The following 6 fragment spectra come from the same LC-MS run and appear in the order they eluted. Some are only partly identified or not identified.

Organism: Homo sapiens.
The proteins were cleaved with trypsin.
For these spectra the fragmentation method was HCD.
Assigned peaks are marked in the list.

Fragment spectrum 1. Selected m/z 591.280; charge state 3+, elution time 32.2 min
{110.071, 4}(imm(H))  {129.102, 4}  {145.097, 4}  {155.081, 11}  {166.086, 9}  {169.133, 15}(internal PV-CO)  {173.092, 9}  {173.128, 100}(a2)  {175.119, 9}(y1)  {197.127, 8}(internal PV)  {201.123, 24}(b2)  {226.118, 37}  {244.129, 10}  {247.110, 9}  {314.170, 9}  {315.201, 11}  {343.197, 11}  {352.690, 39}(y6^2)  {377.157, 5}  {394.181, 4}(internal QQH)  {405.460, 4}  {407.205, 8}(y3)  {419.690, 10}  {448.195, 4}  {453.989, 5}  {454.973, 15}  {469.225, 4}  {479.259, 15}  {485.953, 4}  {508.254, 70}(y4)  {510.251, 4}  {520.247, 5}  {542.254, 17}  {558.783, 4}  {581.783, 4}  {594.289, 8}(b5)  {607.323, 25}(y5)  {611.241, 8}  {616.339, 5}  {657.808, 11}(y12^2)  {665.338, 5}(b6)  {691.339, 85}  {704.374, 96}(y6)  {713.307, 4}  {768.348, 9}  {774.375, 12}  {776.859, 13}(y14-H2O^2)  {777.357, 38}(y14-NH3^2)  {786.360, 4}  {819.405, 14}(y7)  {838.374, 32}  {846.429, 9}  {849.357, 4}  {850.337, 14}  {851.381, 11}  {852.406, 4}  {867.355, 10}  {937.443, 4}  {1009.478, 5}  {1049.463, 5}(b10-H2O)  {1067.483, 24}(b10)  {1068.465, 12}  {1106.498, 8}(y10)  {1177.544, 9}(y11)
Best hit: TVQQHAGETDPVTTMR with an M+1 precursor (60%); else TVQQ(deam)HAGETDPVTTMR (15%); else TVQ(deam)QHAGETDPVTTMR (15%)
Taxon: Homo sapiens

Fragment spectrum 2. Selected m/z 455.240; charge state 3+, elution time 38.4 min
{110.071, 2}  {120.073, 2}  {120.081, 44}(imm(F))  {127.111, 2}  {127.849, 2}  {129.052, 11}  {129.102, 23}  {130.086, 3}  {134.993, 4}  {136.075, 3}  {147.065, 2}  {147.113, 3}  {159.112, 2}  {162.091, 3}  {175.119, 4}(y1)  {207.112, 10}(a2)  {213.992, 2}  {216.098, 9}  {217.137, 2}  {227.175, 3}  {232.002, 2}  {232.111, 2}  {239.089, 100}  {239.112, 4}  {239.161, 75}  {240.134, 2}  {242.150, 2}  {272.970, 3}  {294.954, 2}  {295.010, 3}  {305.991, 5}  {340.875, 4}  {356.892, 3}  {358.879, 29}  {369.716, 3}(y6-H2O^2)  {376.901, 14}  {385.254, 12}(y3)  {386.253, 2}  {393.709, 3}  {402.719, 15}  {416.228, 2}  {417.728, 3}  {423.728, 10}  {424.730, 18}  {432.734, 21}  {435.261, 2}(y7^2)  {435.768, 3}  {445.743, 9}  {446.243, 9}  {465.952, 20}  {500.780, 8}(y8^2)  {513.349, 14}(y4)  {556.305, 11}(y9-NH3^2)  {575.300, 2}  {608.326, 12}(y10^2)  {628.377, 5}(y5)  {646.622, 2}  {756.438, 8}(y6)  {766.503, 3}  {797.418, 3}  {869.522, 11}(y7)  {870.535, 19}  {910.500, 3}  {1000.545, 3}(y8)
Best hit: FSQMLQDKPLR with an M+1 precursor (85%)
Matched intensity: 24%; Bond coverage: 8 of 10; Taxon: Homo sapiens; Stretches of unproven order: S2-Q3, P9-L10

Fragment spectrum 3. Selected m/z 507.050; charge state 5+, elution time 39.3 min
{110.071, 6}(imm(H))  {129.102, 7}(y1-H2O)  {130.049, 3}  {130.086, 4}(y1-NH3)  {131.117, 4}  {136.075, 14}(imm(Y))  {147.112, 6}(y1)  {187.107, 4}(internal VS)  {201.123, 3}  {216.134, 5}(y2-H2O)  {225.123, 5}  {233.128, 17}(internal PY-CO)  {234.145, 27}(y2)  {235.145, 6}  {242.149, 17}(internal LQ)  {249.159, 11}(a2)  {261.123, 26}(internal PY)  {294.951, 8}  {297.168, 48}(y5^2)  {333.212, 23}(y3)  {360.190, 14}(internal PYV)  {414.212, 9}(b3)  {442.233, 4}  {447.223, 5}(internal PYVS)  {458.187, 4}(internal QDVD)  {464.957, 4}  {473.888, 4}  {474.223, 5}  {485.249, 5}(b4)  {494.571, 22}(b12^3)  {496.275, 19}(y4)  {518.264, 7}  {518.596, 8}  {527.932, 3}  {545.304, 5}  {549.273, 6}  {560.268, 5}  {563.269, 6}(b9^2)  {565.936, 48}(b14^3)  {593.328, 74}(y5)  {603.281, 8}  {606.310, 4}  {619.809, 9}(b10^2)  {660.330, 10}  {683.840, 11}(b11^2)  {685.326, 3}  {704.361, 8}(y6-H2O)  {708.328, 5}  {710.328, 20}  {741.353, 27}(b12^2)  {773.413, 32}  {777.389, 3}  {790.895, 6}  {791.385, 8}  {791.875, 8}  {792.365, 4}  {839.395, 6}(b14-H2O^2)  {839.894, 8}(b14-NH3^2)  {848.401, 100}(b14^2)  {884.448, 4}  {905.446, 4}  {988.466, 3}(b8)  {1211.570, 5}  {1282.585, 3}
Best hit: LYHAHTHQHLQDVDIEPYVSK with an M+1 precursor (90%)
Matched intensity: 74%; Bond coverage: 13 of 20; Taxon: Homo sapiens; Stretches of unproven order: L1-H3, H5-Q8, V13-D14, I15-E16

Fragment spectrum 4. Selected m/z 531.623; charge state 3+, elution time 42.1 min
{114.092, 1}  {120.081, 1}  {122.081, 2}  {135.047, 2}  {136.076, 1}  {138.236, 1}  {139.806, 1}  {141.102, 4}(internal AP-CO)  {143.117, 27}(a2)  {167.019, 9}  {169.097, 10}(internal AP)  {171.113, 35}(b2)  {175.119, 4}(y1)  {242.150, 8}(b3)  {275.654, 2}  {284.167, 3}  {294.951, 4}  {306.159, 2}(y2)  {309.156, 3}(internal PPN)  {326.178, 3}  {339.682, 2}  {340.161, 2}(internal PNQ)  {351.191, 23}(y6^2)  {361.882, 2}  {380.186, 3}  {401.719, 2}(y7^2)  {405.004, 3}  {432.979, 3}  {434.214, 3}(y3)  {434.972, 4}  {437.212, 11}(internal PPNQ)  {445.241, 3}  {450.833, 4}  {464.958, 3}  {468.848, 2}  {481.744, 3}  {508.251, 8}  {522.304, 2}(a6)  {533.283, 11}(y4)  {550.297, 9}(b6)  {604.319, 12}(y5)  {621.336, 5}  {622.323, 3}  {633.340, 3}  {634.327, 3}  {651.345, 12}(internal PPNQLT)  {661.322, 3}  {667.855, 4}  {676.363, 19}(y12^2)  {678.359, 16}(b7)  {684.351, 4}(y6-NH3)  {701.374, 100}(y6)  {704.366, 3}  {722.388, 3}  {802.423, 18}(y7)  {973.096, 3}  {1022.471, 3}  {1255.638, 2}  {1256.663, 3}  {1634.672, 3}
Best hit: AVAPPNQLTPAVQMR (99%)
Matched intensity: 76%; Bond coverage: 11 of 14; Taxon: Homo sapiens; Stretches of unproven order: A1-V2, P4-N6

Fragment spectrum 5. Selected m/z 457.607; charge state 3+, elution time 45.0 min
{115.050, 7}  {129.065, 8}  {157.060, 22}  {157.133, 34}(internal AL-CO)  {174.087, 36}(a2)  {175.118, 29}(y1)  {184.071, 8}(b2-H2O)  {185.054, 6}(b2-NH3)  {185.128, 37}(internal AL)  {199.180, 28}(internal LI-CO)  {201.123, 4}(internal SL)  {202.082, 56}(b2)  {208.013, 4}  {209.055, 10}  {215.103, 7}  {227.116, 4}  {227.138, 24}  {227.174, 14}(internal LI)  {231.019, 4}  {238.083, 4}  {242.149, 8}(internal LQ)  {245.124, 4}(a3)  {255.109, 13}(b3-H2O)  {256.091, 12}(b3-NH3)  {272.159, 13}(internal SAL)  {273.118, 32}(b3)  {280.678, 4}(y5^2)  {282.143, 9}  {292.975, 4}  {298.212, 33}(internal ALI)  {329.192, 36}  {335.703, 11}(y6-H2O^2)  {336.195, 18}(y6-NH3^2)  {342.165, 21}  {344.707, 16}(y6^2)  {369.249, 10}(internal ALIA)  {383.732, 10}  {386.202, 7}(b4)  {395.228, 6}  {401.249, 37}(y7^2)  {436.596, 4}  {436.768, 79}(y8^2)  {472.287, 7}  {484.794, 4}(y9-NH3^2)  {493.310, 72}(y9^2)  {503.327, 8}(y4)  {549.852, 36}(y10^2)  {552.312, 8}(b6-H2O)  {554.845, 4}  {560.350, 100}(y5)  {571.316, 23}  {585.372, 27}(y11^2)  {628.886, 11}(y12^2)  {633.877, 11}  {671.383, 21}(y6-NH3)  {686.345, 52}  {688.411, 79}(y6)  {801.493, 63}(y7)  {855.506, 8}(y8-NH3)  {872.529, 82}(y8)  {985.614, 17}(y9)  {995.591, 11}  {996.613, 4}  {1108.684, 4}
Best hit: NSALIALQGSLKR (99%)
Matched intensity: 78%; Bond coverage: 10 of 12; Taxon: Homo sapiens; Stretches of unproven order: S10-K12

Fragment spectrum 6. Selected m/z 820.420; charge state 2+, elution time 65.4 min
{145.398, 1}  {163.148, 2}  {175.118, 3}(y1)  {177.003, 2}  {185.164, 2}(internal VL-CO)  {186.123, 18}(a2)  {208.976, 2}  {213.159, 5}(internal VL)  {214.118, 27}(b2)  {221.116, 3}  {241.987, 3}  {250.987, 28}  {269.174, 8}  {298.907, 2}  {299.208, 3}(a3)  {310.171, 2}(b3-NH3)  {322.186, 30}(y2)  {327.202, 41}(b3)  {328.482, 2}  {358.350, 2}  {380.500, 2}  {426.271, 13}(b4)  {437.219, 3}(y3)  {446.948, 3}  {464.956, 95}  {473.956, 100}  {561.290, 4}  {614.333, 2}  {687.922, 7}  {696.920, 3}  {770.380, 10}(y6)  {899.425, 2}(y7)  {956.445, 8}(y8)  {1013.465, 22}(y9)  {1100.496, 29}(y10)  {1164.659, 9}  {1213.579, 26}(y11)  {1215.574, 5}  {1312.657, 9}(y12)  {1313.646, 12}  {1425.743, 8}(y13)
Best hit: NVLVLSGGEGYIDFR with an M+1 precursor (90%)
Matched intensity: 47%; Bond coverage: 11 of 14; Taxon: Homo sapiens; Stretches of unproven order: N1-V2, G10-I12